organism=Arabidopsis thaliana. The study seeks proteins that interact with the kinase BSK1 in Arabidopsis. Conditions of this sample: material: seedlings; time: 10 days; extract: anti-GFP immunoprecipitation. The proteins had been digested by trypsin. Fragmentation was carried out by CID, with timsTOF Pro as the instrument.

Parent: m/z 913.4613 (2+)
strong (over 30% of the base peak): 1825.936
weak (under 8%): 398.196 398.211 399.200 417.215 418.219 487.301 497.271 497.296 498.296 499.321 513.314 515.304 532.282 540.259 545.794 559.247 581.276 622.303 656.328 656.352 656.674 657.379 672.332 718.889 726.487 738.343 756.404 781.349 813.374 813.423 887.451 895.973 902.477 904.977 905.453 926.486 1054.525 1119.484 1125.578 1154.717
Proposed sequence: SLNTVWAQH[Carbamidomethyl]LSEEVR (unlikely, 35%)
Measured neutral mass: 1824.908 Da
Marked peaks: [(1825.94, "prec"), (398.21, "b4-H2O"), (1125.58, "y9"), (656.33, "y10(2+)"), (904.98, "prec-NH3(2+)"), (813.42, "y13(2+)"), (497.27, "b5-H2O"), (399.20, "b4-NH3"), (926.49, "y7"), (756.40, "y12(2+)"), (1054.53, "y8"), (532.28, "y4")]